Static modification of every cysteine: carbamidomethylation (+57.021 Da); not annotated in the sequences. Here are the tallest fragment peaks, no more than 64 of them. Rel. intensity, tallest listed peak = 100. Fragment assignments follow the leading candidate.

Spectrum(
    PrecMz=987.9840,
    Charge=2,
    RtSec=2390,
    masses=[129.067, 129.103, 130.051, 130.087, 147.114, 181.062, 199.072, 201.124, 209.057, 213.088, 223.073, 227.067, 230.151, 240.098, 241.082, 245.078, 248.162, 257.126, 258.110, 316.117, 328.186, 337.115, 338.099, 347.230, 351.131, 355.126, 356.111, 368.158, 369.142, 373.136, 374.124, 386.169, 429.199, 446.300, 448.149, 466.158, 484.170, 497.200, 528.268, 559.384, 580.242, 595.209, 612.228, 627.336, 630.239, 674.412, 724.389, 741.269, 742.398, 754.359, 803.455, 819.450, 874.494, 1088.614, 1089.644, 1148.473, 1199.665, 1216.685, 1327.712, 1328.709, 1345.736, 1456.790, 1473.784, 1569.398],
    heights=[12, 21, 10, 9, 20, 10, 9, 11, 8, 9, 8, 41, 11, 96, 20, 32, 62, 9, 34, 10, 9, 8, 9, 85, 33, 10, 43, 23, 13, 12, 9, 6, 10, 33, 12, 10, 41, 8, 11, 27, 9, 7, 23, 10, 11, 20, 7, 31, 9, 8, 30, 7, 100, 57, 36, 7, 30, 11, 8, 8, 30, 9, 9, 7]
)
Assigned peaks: 147.114 is y1 +K | 248.162 is y2 +T | 347.230 is y3 +V | 446.300 is y4 +V | 559.384 is y5 +L | 674.412 is y6 +D | 803.455 is y7 +E | 874.494 is y8 +A | 1216.685 is y11 +QTI | 1345.736 is y12 +E | 1473.784 is y13 +Q | 245.078 is b2 +ED | 374.124 is b3 +E | 630.239 is b5 +QQ | 129.103 is y1-H2O | 130.087 is y1-NH3 | 230.151 is y2-H2O | 1199.665 is y11-NH3 | 1327.712 is y12-H2O | 1328.709 is y12-NH3 | 227.067 is b2-H2O | 356.111 is b3-H2O | 484.170 is b4-H2O | 612.228 is b5-H2O | 741.269 is b6-H2O | 201.124 is VT internal | 240.098 is EQ-H2O internal | 257.126 is QQ internal | 258.110 is EQ internal | 316.117 is AED internal | 328.186 is DLV internal | 355.126 is DEQ-H2O internal | 368.158 is EQQ-H2O internal | 373.136 is DEQ internal | 386.169 is EQQ internal | 429.199 is IAED internal
Likeliest peptide: EDEQQEQTIAEDLVVTK - high, 99%
Formula: C82H135N21O35
Calculated monoisotopic mass: 1973.9429 Da
Protein: Proliferation-associated protein 2G4 (PA2G4, Q9UQ80)
Taxon: Homo sapiens
Stretches of unproven order: E1-D2, Q7-I9

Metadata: The sample was taken from Homo sapiens. Fragment ions were generated by HCD.